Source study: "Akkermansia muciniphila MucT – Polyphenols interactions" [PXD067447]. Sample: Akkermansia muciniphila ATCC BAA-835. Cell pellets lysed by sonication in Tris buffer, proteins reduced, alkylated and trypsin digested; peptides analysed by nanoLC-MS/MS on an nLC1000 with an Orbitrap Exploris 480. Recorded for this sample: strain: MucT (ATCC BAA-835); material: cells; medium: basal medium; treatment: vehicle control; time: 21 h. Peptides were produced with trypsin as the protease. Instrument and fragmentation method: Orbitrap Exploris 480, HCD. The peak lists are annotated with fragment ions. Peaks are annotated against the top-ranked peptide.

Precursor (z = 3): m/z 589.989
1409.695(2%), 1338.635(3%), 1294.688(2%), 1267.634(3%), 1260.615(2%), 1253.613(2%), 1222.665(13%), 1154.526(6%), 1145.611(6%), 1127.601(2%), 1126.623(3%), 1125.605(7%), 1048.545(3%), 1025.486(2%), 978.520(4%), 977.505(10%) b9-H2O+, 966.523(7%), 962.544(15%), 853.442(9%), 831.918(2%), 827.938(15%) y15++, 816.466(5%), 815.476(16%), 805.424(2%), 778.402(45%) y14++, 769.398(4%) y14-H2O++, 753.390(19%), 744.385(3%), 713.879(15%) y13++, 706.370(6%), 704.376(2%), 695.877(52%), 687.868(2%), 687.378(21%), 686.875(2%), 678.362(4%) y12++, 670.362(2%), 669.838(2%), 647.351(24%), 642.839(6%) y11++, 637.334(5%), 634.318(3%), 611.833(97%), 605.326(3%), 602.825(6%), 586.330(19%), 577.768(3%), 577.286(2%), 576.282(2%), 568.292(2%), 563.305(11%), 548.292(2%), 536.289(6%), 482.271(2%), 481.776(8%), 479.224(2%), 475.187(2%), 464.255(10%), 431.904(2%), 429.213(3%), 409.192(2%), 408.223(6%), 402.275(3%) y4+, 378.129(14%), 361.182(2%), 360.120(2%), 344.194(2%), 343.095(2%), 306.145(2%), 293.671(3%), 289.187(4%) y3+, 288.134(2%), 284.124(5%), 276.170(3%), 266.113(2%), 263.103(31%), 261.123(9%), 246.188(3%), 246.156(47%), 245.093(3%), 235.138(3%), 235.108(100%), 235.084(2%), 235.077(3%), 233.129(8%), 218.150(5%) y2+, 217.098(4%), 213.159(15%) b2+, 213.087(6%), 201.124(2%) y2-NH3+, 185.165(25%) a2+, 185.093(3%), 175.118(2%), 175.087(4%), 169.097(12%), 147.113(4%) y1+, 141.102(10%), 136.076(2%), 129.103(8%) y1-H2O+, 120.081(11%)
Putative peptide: IVEAAPREELEEIAAK (prob. 0.99)
PTMs: none
Species: Akkermansia muciniphila
Neutral mass: 1766.945 Da
Looks chimeric with: DFDPAPYFKTPKDAR (3+, m/z 589.96): 175.118 -> y1+, 246.156 -> y2+, 263.103 -> b2+, 361.182 -> y3+, 378.129 -> b3+, 586.330 -> y5+, 687.378 -> y6+, 815.476 -> y7+, 962.544 -> y8+, 1125.605 -> y9+, 1222.665 -> y10+